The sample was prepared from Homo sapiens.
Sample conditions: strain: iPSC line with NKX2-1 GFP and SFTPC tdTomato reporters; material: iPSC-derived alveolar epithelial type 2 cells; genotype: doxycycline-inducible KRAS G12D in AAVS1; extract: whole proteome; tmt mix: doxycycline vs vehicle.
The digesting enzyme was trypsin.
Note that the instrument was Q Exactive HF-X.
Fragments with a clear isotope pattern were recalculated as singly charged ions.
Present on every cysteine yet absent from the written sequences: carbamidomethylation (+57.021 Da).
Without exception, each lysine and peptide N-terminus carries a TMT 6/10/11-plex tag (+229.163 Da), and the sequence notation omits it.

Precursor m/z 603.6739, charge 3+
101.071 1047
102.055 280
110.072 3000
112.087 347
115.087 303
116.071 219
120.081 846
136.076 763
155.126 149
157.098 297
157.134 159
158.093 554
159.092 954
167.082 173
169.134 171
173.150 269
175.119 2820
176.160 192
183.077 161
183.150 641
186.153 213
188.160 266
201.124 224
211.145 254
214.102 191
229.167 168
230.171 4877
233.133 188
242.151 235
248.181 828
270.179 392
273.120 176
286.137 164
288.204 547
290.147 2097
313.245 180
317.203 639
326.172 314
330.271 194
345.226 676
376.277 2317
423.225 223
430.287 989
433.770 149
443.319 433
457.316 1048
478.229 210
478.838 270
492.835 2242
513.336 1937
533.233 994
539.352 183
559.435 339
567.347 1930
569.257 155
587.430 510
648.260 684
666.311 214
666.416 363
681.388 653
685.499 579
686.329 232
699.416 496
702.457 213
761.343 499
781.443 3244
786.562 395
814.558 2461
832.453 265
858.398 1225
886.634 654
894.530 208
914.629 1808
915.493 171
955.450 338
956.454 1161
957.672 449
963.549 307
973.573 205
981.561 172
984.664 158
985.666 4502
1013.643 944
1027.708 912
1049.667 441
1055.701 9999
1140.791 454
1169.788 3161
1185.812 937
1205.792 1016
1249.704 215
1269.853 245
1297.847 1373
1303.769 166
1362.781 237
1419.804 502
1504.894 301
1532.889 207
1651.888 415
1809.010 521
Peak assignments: 230.171: cleaved tag, 781.443: b5+, 110.072: immonium H, 376.277: y1+, 513.336: y2+, 567.347: b3+, 430.287: b2+, 159.092: immonium W, 317.203: b1+, 1809.010: precursor+, 699.416: y3+, 666.416: b4+, 963.549: b7-H2O+, 102.055: immonium E, 894.530: b6+, 539.352: a3+, 981.561: b7+, 915.493: y5+
Peptide call: SLHVDISEWHK (0.99)
Calculated monoisotopic mass: 1807.9987 Da
Mass error: +0.7 ppm
Matched intensity: 27%
Protein match: Dihydropyrimidinase-related protein 2 (DPYSL2, Q16555)
Organism: Homo sapiens
Residues the ladder does not order: none